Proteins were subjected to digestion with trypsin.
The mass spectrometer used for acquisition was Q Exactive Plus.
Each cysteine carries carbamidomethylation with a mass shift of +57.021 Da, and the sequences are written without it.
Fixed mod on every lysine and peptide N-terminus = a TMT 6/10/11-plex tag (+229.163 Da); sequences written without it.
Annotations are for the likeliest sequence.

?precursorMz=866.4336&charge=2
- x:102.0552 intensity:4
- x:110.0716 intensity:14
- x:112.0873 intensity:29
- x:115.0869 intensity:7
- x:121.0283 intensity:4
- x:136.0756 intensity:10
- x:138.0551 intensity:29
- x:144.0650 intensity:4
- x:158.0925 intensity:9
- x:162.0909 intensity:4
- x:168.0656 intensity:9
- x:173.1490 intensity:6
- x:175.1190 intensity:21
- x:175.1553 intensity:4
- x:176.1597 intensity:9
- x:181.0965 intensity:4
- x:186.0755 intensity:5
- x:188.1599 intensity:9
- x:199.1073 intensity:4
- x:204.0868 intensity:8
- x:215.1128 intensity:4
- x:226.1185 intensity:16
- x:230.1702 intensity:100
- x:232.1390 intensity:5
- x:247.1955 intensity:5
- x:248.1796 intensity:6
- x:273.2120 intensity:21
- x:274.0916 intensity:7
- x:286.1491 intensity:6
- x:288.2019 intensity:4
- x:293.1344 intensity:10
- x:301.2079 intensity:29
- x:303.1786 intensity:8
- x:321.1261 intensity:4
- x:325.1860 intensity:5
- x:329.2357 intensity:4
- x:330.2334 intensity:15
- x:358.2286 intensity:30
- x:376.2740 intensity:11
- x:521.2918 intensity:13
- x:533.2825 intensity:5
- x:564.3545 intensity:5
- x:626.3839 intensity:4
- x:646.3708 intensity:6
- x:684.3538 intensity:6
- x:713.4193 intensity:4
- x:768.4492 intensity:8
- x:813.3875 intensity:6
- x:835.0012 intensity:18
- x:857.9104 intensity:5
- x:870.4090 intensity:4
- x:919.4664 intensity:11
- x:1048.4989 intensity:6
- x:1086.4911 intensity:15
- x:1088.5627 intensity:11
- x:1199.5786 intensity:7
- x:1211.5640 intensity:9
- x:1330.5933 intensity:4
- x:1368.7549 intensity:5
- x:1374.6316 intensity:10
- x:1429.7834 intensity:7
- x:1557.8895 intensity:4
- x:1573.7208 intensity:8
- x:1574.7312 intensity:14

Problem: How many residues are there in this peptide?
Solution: The peptide is 13 residues long.

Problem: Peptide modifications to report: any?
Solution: No modification to report.

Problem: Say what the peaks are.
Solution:
175.1190	y1 +R
232.1390	y2 +G
303.1786	y3 +A
533.2825	y5 +MV
646.3708	y6 +I
919.4664	y9 +GSE
1048.4989	y10 +E
1211.5640	y11 +Y
1374.6316	y12 +Y
358.2286	b1 +Q
521.2918	b2 +Y
684.3538	b3 +Y
813.3875	b4 +E
870.4090	b5 +G
1086.4911	b7 +SE
1199.5786	b8 +I
1330.5933	b9 +M
158.0925	y1-NH3
215.1128	y2-NH3
286.1491	y3-NH3
330.2334	a1
857.9104	prec-NH3^2
102.0552	imm E
112.0873	imm R-NH3
136.0756	imm Y
230.1702	intact tag

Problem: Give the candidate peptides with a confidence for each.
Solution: {"QYYEGSEIMVAGR": "99%"}